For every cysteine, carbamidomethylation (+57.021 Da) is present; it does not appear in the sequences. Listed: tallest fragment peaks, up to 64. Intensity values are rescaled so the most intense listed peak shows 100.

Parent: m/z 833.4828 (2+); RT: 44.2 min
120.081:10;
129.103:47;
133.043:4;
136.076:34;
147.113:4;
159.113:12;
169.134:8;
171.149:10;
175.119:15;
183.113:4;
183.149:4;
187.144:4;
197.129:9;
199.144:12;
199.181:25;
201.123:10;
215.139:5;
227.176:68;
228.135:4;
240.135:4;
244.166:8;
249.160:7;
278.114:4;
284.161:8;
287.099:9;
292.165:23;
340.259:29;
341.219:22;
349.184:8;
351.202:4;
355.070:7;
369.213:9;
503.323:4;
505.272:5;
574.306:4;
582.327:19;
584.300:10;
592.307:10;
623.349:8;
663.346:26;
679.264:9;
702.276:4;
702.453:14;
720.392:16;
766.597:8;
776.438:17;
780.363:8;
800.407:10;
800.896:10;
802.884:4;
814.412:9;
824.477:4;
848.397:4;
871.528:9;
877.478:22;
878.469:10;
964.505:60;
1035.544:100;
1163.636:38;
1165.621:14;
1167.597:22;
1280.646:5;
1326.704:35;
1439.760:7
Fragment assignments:
- 175.12: y1 +R
- 349.18: y3 +SS
- 505.27: y5 +GV
- 592.31: y6 +S
- 663.35: y7 +A
- 776.44: y8 +L
- 877.48: y9 +T
- 964.51: y10 +S
- 1035.54: y11 +A
- 1163.64: y12 +K
- 582.33: y12++
- 1326.70: y13 +Y
- 720.39: y14++ +I
- 227.18: b2 +LL
- 340.26: b3 +I
- 503.32: b4 +Y
- 702.45: b6 +KA
- 574.31: y6-H2O
- 199.18: a2
- 824.48: parent-H2O++
- 187.14: TL-CO internal
- 197.13: TL-H2O internal
- 215.14: TL internal
- 292.17: YK internal
- 136.08: Y immonium
Candidates, best first:
1. LLIYKASTLASGVSSR (high)
PTMs: none
Molecular formula: C74H128N20O23
Theoretical neutral mass: 1664.9461 Da
Error: +3.0 ppm
Explained intensity: 62%
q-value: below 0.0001
Precursor neutral mass: 1664.951 Da

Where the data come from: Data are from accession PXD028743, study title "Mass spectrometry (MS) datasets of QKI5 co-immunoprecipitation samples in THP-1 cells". Taxon: Homo sapiens. Sample details: strain: THP-1; material: nuclear lysate; treatment: anti-QKI5 immunoprecipitation. Proteins were subjected to digestion with trypsin. Precursors were fragmented using HCD; instrument: Q Exactive.